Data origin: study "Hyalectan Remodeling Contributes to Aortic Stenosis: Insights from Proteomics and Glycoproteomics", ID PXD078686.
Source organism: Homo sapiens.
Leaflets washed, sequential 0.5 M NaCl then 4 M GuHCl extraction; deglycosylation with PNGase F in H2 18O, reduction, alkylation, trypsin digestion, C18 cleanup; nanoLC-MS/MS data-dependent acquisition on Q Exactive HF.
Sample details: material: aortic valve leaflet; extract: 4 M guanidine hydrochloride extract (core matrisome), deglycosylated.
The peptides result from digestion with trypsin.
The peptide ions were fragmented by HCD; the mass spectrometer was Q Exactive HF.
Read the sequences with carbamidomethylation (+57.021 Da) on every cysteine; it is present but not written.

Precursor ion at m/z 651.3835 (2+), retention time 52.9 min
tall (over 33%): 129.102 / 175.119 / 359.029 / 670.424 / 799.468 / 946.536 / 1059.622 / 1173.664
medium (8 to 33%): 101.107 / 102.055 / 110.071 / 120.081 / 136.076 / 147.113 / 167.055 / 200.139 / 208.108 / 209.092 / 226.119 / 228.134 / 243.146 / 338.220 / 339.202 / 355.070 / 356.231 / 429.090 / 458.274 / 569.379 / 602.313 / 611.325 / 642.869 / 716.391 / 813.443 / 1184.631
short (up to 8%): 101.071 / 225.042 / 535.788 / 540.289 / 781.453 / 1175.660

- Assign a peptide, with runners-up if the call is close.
  KNLFETPILAR
Match probability: 99%

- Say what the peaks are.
    101.107 a1
  102.055 imm(E)
  120.081 imm(F)
  175.119 y1
  200.139 internal NL-CO
  226.119 b2-NH3
  228.134 internal NL
  243.146 b2
  338.220 b3-H2O
  339.202 b3-NH3
  356.231 b3
  569.379 y5
  642.869 prec-NH3²⁺
  670.424 y6
  781.453 y7-H2O
  799.468 y7
  946.536 y8
  1059.622 y9
  1173.664 y10

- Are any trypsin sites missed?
  1 missed: after K1.

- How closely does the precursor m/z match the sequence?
  theoretical_mz=651.3824; error=+1.6 ppm.

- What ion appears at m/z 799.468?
  The ion y7 gives the peak at m/z 799.468; it corresponds to the last 7 residues (ETPILAR), charge 1+.

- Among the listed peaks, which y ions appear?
  y1, y5, y6, y7, y8, y9 and y10.